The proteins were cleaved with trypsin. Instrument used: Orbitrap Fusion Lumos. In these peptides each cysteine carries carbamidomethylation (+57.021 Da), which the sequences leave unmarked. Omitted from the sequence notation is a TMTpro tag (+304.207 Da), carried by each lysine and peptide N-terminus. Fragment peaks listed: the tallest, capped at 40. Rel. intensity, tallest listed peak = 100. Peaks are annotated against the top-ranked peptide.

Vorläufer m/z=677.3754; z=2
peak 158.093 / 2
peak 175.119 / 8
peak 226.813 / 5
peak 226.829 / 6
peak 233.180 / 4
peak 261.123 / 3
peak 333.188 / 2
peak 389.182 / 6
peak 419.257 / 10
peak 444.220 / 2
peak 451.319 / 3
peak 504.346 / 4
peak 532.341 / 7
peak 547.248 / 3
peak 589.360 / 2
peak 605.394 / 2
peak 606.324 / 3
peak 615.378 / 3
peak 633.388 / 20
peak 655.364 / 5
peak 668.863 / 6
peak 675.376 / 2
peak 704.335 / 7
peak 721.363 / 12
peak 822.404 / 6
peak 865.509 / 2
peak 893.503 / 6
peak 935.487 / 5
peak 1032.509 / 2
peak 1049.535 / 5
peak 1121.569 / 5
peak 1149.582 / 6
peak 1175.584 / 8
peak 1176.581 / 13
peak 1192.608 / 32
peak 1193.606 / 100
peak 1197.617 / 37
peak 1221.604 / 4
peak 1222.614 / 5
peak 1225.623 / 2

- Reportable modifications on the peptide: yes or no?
  Modifications to report: none.

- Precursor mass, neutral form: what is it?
  The expression (m/z − 1.00728) × 2 evaluates to 1352.736 Da.

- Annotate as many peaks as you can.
  175.119 (y1 +R), 333.188 (y3 +SA), 721.363 (y6 +PYQ), 822.404 (y7 +T), 935.487 (y8 +L), 419.257 (b1 +N), 532.341 (b2 +L), 633.388 (b3 +T), 893.503 (b5 +PY), 158.093 (y1-17), 444.220 (y4-17), 704.335 (y6-17), 615.378 (b3-18), 504.346 (a2), 605.394 (a3), 865.509 (a5), 668.863 (precursor-17(2+)), 389.182 (int PYQ), 547.248 (int PYQSA)

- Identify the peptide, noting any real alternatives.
  NLTPYQSAR
Conf.: confident